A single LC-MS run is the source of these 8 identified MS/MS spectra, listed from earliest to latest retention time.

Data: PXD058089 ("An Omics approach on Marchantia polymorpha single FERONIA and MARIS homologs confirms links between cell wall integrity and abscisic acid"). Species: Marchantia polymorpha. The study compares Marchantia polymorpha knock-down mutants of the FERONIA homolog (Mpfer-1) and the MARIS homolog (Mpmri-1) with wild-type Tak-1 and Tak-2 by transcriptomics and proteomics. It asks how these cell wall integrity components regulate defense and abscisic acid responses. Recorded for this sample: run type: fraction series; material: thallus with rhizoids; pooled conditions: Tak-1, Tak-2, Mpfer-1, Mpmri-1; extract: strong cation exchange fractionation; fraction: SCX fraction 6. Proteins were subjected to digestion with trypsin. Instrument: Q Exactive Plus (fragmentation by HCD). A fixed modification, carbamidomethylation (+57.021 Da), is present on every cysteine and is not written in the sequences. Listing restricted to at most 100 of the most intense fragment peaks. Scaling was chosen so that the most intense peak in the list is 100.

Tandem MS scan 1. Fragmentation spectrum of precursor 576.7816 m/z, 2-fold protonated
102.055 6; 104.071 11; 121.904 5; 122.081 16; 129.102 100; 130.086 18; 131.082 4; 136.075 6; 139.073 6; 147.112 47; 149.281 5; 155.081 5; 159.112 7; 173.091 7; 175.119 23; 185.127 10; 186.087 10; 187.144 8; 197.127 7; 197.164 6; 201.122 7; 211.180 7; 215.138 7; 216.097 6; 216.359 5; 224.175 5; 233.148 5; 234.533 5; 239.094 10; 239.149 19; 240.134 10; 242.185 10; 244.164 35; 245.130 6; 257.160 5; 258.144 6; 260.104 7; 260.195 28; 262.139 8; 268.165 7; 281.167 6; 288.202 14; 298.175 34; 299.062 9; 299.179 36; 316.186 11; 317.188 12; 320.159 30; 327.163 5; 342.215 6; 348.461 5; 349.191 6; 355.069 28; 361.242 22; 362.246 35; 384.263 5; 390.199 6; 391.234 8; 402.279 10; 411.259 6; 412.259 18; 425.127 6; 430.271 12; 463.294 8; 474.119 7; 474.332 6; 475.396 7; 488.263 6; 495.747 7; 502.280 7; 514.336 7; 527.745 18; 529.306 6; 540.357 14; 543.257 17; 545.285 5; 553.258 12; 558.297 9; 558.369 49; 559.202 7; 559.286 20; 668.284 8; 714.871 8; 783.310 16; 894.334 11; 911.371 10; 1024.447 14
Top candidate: KLQN[Deamidated]DYGGEK (secure)
Measured neutral mass: 1151.549 Da
Assignments:
* 129.102 = y1-H2O
* 147.112 = y1
* 130.086 = y1-NH3
* 783.310 = y7
* 1024.447 = y9
* 553.258 = y5
* 894.334 = y8-NH3
* 911.371 = y8
* 242.185 = b2
* 668.284 = y6
* 136.075 = immonium Y
* 102.055 = immonium E
* 258.144 = y2-H2O
* 390.199 = y4
* 224.175 = b2-H2O

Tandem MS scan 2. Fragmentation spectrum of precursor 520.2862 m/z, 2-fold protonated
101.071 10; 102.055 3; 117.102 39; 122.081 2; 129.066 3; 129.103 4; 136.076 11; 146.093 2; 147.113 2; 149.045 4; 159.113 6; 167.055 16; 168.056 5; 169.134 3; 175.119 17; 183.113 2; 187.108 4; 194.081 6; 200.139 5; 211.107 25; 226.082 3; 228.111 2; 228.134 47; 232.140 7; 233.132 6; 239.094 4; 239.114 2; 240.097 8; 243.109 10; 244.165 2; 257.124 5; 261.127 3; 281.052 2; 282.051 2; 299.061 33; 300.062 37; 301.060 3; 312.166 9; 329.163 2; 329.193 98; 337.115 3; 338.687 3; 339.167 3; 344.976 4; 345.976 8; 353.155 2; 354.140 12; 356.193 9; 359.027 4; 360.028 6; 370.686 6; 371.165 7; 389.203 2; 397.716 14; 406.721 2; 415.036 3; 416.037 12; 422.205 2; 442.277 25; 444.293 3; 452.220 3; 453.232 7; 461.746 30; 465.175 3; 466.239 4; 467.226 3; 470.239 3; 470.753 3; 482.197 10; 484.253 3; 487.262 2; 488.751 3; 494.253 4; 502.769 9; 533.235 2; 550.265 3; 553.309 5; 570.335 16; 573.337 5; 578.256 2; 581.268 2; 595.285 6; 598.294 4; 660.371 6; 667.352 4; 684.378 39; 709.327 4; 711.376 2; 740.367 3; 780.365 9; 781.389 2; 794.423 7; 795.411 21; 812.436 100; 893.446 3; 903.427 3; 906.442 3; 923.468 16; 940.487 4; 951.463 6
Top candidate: VQQNQLPGR (secure)
Measured neutral mass: 1038.558 Da
Assignments:
* 812.436 = y7
* 329.193 = y3
* 228.134 = b2
* 684.378 = y6
* 211.107 = b2-NH3
* 442.277 = y4
* 795.411 = y7-NH3
* 175.119 = y1
* 570.335 = y5
* 923.468 = y8-NH3
* 243.109 = internal QN
* 101.071 = immonium Q
* 356.193 = b3
* 312.166 = y3-NH3
* 371.165 = internal QQN
* 232.140 = y2
* 257.124 = internal QQ
* 200.139 = a2
* 553.309 = y5-NH3
* 598.294 = b5
* 940.487 = y8
* 667.352 = y6-NH3
* 470.753 = y8++
* 470.239 = b4
* 484.253 = internal QNQL
* 339.167 = b3-NH3
* 581.268 = b5-NH3
* 406.721 = y7++
* 711.376 = b6

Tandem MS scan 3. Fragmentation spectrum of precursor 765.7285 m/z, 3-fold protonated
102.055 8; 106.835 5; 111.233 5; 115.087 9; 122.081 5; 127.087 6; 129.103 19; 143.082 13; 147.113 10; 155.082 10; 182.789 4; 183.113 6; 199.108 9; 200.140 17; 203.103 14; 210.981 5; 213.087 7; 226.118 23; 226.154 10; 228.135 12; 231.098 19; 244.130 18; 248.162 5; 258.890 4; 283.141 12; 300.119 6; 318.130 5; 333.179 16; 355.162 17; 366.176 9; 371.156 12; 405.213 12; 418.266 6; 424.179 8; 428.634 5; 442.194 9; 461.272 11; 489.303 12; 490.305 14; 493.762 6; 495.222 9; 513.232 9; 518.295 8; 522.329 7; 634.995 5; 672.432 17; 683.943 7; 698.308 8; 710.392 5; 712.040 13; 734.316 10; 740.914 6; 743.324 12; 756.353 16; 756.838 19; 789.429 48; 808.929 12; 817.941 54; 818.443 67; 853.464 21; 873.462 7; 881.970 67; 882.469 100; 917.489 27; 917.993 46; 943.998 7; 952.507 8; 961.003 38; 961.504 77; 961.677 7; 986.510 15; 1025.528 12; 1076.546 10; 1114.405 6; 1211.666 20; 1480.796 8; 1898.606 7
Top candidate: AATESAGAGPPATPKPVEAEKGEK with an M+2 precursor (secure)
Measured neutral mass: 2294.164 Da (M+2 peak)
Assignments:
* 882.469 = y18++ M+1
* 961.504 = y20++ M+1
* 881.970 = y18++
* 818.443 = y16++ M+1
* 817.941 = y16++
* 789.429 = y15++
* 917.993 = y19++ M+1
* 961.003 = y20++
* 917.489 = y19++
* 226.118 = b3-H2O
* 853.464 = y17++
* 1211.666 = y11
* 231.098 = internal TE
* 129.103 = y1-H2O
* 244.130 = b3
* 355.162 = b4-H2O
* 333.179 = y3
* 986.510 = y9
* 203.103 = internal TE-CO
* 143.082 = b2
* 283.141 = internal GAGP
* 808.929 = y16-H2O++
* 1025.528 = y21++
* 461.272 = y4
* 155.082 = internal GP
* 147.113 = y1
* 226.154 = internal PK
* 442.194 = b5-H2O
* 513.232 = b6-H2O
* 199.108 = internal TP
* 115.087 = a2
* 102.055 = immonium E
* 698.308 = b9-H2O
* 1480.796 = y14
* 952.507 = y20-NH3++
* 873.462 = y18-NH3++
* 213.087 = internal TE-H2O
* 300.119 = internal TES-H2O
* 127.087 = internal GP-CO
* 493.762 = y9++
* 740.914 = y14++
* 318.130 = internal TES

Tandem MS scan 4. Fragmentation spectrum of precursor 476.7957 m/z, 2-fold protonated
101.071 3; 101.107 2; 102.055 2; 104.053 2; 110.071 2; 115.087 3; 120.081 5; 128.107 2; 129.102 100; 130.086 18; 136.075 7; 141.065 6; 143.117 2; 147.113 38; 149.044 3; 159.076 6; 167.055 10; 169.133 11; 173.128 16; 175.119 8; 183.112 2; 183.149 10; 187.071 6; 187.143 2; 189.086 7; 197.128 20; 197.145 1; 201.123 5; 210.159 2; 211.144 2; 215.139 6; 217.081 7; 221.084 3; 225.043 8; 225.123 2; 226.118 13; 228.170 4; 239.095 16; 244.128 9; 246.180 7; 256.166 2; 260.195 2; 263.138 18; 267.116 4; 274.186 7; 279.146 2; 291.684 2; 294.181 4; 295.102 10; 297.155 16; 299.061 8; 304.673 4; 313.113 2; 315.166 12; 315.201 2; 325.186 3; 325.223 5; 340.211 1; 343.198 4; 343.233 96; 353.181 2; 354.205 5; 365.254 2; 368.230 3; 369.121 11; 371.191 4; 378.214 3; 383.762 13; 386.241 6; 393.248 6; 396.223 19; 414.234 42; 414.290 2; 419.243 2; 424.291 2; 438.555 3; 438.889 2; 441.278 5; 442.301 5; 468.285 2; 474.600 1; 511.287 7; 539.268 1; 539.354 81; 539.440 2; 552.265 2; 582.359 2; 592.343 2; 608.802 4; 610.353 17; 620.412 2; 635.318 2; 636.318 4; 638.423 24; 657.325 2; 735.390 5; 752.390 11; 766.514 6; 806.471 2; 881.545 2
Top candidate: ADKVPVPVK (secure)
Measured neutral mass: 951.577 Da
Assignments:
* 129.102 = y1-H2O
* 343.233 = y3
* 539.354 = y5
* 414.234 = b4
* 147.113 = y1
* 638.423 = y6
* 197.128 = internal VP
* 396.223 = b4-H2O
* 130.086 = y1-NH3
* 610.353 = b6
* 297.155 = b3-H2O
* 383.762 = y7++
* 315.166 = b3
* 169.133 = internal VP-CO
* 244.128 = internal DK
* 246.180 = y2
* 511.287 = b5
* 187.071 = b2
* 766.514 = y7
* 386.241 = a4
* 159.076 = a2
* 393.248 = internal VPVP
* 325.223 = y3-H2O
* 441.278 = y8++
* 354.205 = b7++
* 442.301 = y4
* 294.181 = internal PVP
* 343.198 = internal DKV
* 228.170 = y2-H2O
* 424.291 = y4-H2O
* 806.471 = b8
* 582.359 = a6
* 101.107 = immonium K
* 592.343 = b6-H2O
* 881.545 = y8
* 468.285 = precursor-NH3++

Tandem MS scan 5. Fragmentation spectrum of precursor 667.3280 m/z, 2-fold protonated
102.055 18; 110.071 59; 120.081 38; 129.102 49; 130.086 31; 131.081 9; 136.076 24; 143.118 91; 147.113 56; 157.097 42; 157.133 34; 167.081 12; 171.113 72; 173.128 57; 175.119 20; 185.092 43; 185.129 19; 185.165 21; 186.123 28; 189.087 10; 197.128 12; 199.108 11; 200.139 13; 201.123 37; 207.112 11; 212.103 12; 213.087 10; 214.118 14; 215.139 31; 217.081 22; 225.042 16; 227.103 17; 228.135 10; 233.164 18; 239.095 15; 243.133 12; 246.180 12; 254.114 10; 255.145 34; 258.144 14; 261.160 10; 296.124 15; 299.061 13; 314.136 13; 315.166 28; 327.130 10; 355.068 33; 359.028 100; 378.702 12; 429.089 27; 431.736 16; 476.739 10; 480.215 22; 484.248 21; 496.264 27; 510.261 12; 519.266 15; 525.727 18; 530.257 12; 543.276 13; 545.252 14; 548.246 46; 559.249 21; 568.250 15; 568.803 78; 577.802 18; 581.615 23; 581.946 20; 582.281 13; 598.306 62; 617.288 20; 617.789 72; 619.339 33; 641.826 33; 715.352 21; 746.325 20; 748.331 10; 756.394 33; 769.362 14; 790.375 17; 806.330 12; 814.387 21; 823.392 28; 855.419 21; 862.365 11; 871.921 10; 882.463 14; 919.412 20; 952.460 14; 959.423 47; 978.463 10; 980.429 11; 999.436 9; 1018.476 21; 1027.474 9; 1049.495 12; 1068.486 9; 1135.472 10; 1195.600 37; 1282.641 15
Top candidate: SINVEEIPEM[Oxidation]R with an M+1 precursor (probable)
Measured neutral mass: 1332.641 Da (M+1 peak)
Assignments:
* 173.128 = a2
* 548.246 = y4
* 201.123 = b2
* 315.166 = b3
* 1018.476 = y8
* 855.419 = y7-CH4SO
* 484.248 = y4-CH4SO
* 175.119 = y1
* 919.412 = y7
* 102.055 = immonium E
* 790.375 = y6
* 882.463 = b8
* 543.276 = b5

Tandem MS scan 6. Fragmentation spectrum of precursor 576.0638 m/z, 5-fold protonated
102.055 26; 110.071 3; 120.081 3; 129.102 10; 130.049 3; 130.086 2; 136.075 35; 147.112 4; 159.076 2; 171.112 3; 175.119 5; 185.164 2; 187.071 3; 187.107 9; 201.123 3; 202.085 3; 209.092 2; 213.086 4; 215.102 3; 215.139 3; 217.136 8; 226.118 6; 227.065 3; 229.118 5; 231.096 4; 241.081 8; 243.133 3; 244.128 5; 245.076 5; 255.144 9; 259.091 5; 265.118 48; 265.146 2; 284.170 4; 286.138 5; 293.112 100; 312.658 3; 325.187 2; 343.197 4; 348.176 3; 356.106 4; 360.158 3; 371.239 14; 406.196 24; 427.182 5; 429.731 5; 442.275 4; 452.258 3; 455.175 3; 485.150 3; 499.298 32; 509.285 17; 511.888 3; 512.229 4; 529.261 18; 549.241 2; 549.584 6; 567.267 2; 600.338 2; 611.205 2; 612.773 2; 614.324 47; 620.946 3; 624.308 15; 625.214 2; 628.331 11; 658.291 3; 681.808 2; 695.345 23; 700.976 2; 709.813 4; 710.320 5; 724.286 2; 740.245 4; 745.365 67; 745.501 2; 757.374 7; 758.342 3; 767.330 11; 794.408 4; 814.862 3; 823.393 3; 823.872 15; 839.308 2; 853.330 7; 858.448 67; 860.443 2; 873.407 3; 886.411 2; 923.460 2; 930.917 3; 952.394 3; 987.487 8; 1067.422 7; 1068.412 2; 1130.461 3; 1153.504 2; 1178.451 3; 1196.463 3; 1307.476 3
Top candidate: DKVGEVEEEDVIDGHADDEVADGPAHK with an M+1 precursor (secure)
Measured neutral mass: 2875.283 Da (M+1 peak)
Assignments:
* 102.055 = immonium E
* 695.345 = y7
* 529.261 = b5
* 509.285 = y5
* 823.872 = y16++
* 624.308 = y6
* 628.331 = b6
* 767.330 = y15++
* 129.102 = y1-H2O
* 255.144 = y5++
* 757.374 = b7
* 549.584 = y16+++
* 226.118 = b2-H2O
* 286.138 = internal VGE
* 710.320 = y14++ M+1
* 244.128 = b2
* 709.813 = y14++
* 147.112 = y1
* 794.408 = y8
* 343.197 = b3
* 512.229 = b5-NH3
* 284.170 = y2
* 452.258 = y4
* 511.888 = y15+++
* 814.862 = y16-H2O++
* 930.917 = y18++
* 873.407 = y17++
* 312.658 = y6++
* 348.176 = y7++
* 110.071 = immonium H
* 620.946 = y18+++
* 130.086 = y1-NH3
* 886.411 = b8
* 612.773 = y12++
* 1153.504 = y11
* 325.187 = b3-H2O
* 923.460 = y9

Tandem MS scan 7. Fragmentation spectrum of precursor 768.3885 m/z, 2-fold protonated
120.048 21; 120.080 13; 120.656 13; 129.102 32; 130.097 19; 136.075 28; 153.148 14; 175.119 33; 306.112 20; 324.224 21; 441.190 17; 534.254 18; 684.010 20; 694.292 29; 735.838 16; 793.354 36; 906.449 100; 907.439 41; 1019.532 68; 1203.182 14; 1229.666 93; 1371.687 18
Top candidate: ASM[Oxidation]PLIIVCSSGGAR with an M+1 precursor (secure)
Measured neutral mass: 1534.762 Da (M+1 peak)
Assignments:
* 906.449 = y9
* 1229.666 = y12
* 1019.532 = y10
* 793.354 = y8
* 175.119 = y1
* 694.292 = y7
* 306.112 = b3
* 534.254 = y6

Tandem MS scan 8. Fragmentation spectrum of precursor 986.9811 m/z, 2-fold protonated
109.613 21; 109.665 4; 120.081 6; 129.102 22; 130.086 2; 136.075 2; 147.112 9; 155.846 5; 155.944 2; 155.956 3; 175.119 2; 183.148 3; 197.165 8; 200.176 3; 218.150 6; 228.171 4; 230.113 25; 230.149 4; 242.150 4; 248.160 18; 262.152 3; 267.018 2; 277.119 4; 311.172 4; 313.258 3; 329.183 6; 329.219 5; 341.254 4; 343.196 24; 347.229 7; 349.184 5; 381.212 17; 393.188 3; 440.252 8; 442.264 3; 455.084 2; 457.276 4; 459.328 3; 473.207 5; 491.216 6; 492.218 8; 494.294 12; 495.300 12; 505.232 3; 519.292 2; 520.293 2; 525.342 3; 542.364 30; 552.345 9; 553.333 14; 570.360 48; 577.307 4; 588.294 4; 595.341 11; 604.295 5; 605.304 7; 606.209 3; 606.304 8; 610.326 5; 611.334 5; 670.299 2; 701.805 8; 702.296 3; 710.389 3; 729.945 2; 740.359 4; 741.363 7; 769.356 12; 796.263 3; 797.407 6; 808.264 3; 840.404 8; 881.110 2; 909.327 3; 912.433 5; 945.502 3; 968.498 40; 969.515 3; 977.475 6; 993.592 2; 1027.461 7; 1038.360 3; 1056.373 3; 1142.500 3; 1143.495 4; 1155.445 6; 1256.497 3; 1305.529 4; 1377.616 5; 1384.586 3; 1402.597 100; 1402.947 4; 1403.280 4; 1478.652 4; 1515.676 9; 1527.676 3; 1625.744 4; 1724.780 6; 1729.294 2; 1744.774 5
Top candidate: KVTQIPYDDDSDTFVTK with an M+1 precursor (secure)
Measured neutral mass: 1971.948 Da (M+1 peak)
Assignments:
* 1402.597 = y12
* 570.360 = b5
* 542.364 = a5
* 230.113 = internal TQ
* 343.196 = internal TQI
* 129.102 = y1-H2O
* 248.160 = y2
* 553.333 = b5-NH3
* 494.294 = y4
* 595.341 = y5
* 552.345 = b5-H2O
* 1515.676 = y13
* 147.112 = y1
* 440.252 = b4-NH3
* 701.805 = y12++
* 347.229 = y3
* 1027.461 = y9
* 797.407 = y7
* 120.081 = immonium F
* 977.475 = precursor-H2O++
* 329.183 = internal VTQ
* 1724.780 = b15
* 912.433 = y8
* 1744.774 = y15
* 329.219 = b3
* 1377.616 = b12
* 1478.652 = b13
* 588.294 = b10++
* 228.171 = b2
* 230.149 = y2-H2O
* 1143.495 = y10 M+1
* 311.172 = internal VTQ-H2O
* 1625.744 = b14
* 242.150 = internal QI
* 1305.529 = y11
* 457.276 = b4
* 945.502 = b8
* 1384.586 = y12-H2O
* 200.176 = a2
* 1142.500 = y10
* 505.232 = y9-H2O++
* 442.264 = internal VTQI
* 130.086 = y1-NH3
* 136.075 = immonium Y